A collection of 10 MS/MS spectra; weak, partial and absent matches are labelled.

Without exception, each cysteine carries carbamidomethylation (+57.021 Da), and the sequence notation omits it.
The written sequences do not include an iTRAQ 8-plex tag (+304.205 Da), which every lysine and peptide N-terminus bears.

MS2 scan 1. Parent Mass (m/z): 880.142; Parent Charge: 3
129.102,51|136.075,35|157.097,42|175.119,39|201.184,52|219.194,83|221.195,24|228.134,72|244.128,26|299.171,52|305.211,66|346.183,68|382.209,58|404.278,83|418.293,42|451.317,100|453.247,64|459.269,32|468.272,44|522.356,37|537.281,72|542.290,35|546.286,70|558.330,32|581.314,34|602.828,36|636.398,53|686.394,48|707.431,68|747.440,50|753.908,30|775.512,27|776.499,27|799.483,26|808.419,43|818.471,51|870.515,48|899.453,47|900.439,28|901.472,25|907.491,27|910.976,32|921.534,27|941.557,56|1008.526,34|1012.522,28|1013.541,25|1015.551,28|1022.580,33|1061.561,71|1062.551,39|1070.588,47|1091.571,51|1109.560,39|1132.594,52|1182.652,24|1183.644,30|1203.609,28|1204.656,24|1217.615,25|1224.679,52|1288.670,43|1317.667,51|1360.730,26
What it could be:
- LETCVTTLVNAANEASVTTAIR, 99%
Ion assignments: 175.119 y(1)+, 747.440 y(7)+, 818.471 y(8)+, 1061.561 y(10)+, 1132.594 y(11)+, 1203.609 y(12)+, 1317.667 y(13)+, 418.293 b(1)+, 808.419 b(4)+, 907.491 b(5)+, 1008.526 b(6)+, 1109.560 b(7)+, 1091.571 b(7)-H2O+, 1204.656 b(8)-H2O+, 305.211 tag ion

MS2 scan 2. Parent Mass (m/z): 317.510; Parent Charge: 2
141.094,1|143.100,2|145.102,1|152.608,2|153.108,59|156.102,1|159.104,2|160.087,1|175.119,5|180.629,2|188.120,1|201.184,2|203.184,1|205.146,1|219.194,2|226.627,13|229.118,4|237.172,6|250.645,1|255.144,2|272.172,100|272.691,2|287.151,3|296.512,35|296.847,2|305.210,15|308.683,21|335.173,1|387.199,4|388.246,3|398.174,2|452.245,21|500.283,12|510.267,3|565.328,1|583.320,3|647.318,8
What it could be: not identified

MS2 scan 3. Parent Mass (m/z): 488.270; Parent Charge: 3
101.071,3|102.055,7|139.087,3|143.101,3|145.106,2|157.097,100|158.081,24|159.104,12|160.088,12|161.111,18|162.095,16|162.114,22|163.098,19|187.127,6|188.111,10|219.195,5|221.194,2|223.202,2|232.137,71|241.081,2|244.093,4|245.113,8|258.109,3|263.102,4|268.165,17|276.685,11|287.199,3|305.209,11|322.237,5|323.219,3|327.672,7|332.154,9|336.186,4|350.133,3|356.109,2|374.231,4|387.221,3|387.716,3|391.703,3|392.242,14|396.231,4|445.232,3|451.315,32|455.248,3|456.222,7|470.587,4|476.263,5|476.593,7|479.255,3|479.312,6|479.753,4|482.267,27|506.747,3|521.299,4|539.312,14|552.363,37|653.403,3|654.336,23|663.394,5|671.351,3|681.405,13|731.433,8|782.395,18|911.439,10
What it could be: no confident match

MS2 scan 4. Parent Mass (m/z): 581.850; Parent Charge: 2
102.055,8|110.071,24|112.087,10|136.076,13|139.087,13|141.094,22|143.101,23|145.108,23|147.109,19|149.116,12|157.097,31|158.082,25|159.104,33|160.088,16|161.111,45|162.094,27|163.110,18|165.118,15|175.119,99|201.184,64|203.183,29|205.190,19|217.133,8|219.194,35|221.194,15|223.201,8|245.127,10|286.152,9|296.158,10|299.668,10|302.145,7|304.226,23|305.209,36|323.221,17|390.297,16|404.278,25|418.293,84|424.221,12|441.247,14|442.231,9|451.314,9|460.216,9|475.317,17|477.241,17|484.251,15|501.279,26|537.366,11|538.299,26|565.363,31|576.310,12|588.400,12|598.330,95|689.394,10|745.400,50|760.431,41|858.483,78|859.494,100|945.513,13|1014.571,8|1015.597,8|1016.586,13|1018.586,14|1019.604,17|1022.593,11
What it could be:
- LFPPTQR, 55%
- other, 45%
Ion assignments: 175.119 y(1)+, 501.279 y(4)+, 598.330 y(5)+, 299.668 y(5)++, 745.400 y(6)+, 418.293 b(1)+, 565.363 b(2)+, 286.152 y(2)-NH3+, 484.251 y(4)-NH3+, 390.297 a(1)+, 537.366 a(2)+, 296.158 int. PPT, 424.221 int. PPTQ, 112.087 imm. R-NH3

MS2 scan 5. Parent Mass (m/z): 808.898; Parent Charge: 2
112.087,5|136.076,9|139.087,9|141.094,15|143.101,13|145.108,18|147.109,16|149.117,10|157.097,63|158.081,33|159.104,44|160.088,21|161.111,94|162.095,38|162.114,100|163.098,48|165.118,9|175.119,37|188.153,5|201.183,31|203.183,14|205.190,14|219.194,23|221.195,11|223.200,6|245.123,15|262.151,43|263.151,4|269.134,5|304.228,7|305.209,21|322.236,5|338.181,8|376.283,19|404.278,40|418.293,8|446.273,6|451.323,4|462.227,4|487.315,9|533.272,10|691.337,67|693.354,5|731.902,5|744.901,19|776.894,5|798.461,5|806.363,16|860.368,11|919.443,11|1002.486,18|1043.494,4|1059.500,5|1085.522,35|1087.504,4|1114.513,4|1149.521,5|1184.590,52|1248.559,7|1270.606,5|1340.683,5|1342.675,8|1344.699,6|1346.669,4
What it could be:
- VM(+15.99)M(+15.99)LDGTAAESR, 95%
Ion assignments: 175.119 y(1)+, 262.151 y(2)+, 462.227 y(4)+, 533.272 y(5)+, 691.337 y(7)+, 806.363 y(8)+, 919.443 y(9)+, 404.278 b(1)+, 245.123 y(2)-NH3+, 1002.486 y(10)-CH4SO+, 1149.521 y(11)-CH4SO+, 487.315 b(2)-CH4SO+, 376.283 a(1)+, 112.087 imm. R-NH3

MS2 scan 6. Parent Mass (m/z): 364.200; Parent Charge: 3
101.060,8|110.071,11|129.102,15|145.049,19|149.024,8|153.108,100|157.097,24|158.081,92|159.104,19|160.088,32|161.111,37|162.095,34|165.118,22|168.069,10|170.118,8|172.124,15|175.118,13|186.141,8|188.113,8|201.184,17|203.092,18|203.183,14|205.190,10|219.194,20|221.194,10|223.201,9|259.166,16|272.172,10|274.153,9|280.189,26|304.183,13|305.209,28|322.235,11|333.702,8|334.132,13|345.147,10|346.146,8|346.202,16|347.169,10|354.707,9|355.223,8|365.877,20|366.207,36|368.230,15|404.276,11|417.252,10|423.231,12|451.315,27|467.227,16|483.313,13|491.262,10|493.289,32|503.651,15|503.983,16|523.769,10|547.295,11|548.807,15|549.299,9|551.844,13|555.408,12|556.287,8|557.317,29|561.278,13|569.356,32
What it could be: none found

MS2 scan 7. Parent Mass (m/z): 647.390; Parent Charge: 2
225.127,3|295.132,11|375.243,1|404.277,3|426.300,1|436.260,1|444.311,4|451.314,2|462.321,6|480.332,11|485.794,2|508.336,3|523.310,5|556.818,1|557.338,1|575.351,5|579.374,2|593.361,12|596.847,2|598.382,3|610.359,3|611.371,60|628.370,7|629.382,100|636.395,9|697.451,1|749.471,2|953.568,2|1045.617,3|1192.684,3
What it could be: unassigned

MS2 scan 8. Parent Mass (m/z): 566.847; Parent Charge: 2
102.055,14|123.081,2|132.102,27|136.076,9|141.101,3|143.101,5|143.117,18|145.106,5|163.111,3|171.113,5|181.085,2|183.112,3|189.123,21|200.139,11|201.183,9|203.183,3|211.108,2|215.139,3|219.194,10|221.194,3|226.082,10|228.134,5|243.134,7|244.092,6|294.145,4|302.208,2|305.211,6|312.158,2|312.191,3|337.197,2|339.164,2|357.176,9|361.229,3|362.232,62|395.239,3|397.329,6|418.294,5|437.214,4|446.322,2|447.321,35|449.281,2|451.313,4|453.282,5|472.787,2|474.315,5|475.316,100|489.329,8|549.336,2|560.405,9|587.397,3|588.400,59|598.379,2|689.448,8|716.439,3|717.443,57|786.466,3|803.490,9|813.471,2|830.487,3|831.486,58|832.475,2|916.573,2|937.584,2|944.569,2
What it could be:
- GILENLGL, 90%
Ion assignments: 132.102 y(1)+, 189.123 y(2)+, 302.208 y(3)+, 362.232 b(1)+, 475.316 b(2)+, 588.400 b(3)+, 717.443 b(4)+, 831.486 b(5)+, 944.569 b(6)+, 171.113 y(2)-H2O+, 813.471 b(5)-H2O+, 447.321 a(2)+, 560.405 a(3)+, 689.448 a(4)+, 803.490 a(5)+, 916.573 a(6)+, 200.139 int. NL-CO, 215.139 int. LE-CO, 226.082 int. EN-H2O, 228.134 int. NL, 243.134 int. LE, 244.092 int. EN, 339.164 int. LEN-H2O, 357.176 int. LEN, 102.055 imm. E, 305.211 tag ion

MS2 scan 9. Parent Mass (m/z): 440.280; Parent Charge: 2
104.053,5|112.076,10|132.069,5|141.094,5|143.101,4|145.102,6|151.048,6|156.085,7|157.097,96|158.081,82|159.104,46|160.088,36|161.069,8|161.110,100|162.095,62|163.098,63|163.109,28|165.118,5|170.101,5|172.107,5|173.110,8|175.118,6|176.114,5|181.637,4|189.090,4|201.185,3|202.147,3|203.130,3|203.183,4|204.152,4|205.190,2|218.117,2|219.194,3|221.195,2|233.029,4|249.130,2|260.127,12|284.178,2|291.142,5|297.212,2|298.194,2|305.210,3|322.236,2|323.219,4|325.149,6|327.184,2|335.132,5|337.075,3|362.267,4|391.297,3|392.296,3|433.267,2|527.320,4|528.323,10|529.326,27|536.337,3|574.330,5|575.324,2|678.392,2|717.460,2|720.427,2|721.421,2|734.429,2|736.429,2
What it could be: unassigned

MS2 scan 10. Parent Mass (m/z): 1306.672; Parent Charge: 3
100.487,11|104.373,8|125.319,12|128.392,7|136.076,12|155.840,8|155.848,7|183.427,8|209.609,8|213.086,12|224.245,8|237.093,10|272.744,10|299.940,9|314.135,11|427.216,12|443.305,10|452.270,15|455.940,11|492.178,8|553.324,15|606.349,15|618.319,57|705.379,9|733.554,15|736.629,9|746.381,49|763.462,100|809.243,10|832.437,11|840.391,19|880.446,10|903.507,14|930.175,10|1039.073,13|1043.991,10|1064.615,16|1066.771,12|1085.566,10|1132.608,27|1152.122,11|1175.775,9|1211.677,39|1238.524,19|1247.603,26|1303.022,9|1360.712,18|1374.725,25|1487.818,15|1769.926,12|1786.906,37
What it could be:
- FTPIPGFFYLDADETLPDTLIDSSLVQPTGTSR, 90%
Ion assignments: 618.319 y(6)+, 746.381 y(7)+, 1132.608 y(11)+, 1247.603 y(12)+, 1360.712 y(13)+, 1786.906 y(17)+, 553.324 b(2)+, 763.462 b(4)+, 1064.615 b(7)+, 1211.677 b(8)+, 1374.725 b(9)+, 1487.818 b(10)+, 1769.926 y(17)-NH3+, 213.086 int. PD, 314.135 int. PDT, 427.216 int. TLPD, 136.076 imm. Y

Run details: The specimen is from Phaeodactylum tricornutum. Enzyme used for proteolysis: trypsin. Data acquired on LTQ Orbitrap Velos.